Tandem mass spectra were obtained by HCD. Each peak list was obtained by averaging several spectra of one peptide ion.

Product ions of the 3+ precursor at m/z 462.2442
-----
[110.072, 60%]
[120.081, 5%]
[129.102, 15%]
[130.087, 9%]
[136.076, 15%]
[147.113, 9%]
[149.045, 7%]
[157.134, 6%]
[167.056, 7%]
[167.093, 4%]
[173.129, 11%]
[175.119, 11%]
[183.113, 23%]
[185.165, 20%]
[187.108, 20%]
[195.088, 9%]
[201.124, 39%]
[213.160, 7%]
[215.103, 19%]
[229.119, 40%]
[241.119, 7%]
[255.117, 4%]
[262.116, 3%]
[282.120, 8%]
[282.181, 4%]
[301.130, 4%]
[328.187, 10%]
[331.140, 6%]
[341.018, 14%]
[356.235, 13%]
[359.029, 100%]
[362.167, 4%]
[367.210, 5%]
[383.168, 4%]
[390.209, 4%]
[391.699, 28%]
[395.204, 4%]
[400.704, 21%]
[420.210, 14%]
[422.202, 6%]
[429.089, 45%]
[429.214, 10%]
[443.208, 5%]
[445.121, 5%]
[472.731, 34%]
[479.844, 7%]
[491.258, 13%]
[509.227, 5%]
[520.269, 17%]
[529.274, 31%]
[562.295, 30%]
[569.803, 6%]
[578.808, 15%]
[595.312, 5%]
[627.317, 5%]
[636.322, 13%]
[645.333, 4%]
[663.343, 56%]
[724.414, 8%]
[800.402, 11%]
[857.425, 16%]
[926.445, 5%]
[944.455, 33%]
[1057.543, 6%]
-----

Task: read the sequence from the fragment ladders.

The precursor appears at m/z 462.2442 with charge 3+; its neutral mass is 1383.711 Da.

y series from the C-terminal end, starting value H2O + H+ (19.018):
y1 175.119: +156.101 = R
y3 390.209: +215.090 = possibly N + T, or Q + S (order not shown)
y4 491.258: +101.049 = T
y5 562.295: +71.037 = A
y6 663.343: +101.048 = T
y7 800.402: +137.059 = H
y8 857.425: +57.023 = G
y9 944.455: +87.030 = S
y10 1057.543: +113.088 = L/I
What is left from the last y ion to MH+: 327.18 = residues not identified by this step

b ladder (N-terminus first), start = proton (1.007):
b2 229.119: +228.112 = possibly D + L/I, or E + V, or M + P (order not shown)
b3 328.187: +99.068 = V

What the steps support is <gap 228.112>VLSGHTAT<gap 215.090>R; they leave the rest open. Each L may be isoleucine.

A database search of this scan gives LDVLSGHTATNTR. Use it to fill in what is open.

LD accounts for the 228.112 gap (calc. 228.111).
NT accounts for the 215.090 gap (calc. 215.091).
Whole peptide: calculated 1383.711 Da, measured 1383.711.

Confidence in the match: high, 99%
What each peak is: 175.119 y1 +R, 390.209 y3 +NT, 491.258 y4 +T, 562.295 y5 +A, 663.343 y6 +T, 800.402 y7 +H, 400.704 y7++, 857.425 y8 +G, 429.214 y8++, 944.455 y9 +S, 472.731 y9++, 1057.543 y10 +L, 529.274 y10++, 578.808 y11++ +V, 636.322 y12++ +D, 229.119 b2 +LD, 328.187 b3 +V, 645.333 y6-H2O, 391.699 y7-H2O++, 420.210 y8-H2O++, 926.445 y9-H2O, 520.269 y10-H2O++, 569.803 y11-H2O++, 627.317 y12-H2O++, 201.124 a2, 167.093 internal GH-CO, 185.165 internal VL-CO, 187.108 internal DV-CO, 195.088 internal GH, 213.160 internal VL, 215.103 internal DV, 282.120 internal SGH, 383.168 internal SGHT, 395.204 internal LSGH, 110.072 immonium H